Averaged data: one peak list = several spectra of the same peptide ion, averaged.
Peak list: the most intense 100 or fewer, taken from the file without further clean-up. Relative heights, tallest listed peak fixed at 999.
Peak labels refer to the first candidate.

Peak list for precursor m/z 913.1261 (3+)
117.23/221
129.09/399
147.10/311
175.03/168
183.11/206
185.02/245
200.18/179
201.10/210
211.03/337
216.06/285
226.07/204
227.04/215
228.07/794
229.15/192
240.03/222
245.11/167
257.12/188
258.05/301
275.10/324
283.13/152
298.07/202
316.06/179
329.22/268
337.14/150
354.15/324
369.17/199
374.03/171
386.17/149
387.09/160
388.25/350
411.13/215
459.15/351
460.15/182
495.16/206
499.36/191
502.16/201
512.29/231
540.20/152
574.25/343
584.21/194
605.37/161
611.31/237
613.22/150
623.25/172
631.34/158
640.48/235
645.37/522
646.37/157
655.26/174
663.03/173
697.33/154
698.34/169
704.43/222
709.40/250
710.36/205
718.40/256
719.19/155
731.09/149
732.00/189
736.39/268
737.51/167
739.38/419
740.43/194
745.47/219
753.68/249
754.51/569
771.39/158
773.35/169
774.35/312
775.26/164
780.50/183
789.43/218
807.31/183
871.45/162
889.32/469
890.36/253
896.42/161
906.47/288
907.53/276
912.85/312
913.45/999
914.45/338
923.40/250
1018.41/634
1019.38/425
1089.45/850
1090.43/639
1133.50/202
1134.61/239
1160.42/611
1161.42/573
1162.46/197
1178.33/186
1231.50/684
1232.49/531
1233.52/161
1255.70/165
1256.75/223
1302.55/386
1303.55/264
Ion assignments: y10 1089.45 | b2 228.07 | y12 1231.50 | y10 M+1 1090.43 | y9 1018.41 | y11 1160.42 | y12 M+1 1232.49 | y6 645.37 | y8 889.32 | y9 M+1 1019.38 | b7 739.38 | y1-18 129.09 | y13 1302.55 | y4 459.15 | y3 388.25 | y5 574.25 | b2-17 211.03 | y2 275.10 | y7 774.35 | y1 147.10 | b3 329.22 | y13 M+1 1303.55 | b14^2+ 718.40 | y8 M+1 890.36 | b9 923.40 | b6 or b12^2+ 611.31 | b16^2+ 789.43 | b11 1133.50 | b7 M+1 740.43 | y2-18 257.12 | b16-18^2+ 780.50 | a2 200.18 | y25^2+ 1255.70 | y7 M+1 775.26 | y6 M+1 646.37 | b4 386.17
Interpretation: VQTGPQKPSPLSSQAAAAEDEADALQK
Match confidence: very strong, 99%
Molecular formula: C115H189N33O44 | Calculated monoisotopic mass: 2736.3566 Da | Bonds covered: 19 of 26 | Residues the ladder does not order: V1-Q2, P5-K7, P8-S9, P10-L11, S12-Q14

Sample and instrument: The sample derives from Zea mays. Tandem mass spectra were obtained by HCD. Fragment tolerance: 0.5 m/z.